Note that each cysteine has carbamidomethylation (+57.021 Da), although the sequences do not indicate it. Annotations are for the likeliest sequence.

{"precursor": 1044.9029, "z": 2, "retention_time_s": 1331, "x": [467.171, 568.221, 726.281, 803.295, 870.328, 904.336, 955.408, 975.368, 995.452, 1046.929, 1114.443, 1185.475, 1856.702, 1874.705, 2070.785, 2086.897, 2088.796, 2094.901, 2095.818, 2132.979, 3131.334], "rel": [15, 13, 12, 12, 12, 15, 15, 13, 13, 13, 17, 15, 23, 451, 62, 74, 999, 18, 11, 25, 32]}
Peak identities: 2088.80 p; 1874.71 y16; 1856.70 y16-H2O; 1114.44 y9; 904.34 b8; 467.17 y3; 1185.48 y10; 568.22 y4; 975.37 b9; 726.28 y6; 803.30 b7
Interpretation: DVPCDESTACLDGTTCCK, 90%
Mods: only the fixed ones | Calculated monoisotopic mass: 2087.7904 Da | Mass error: +0.4 ppm | Observed mass: 2087.791 Da | Order not shown by the fragments: D1-V2, P3-S7, C10-D12, G13-T14, C16-K18

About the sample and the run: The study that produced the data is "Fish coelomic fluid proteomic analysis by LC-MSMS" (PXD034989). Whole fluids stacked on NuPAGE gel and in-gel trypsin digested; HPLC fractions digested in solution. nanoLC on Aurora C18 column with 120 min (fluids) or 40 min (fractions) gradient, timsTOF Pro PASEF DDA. Sample details: organism: Oncorhynchus mykiss. Proteolysis: trypsin. Measured on timsTOF Pro.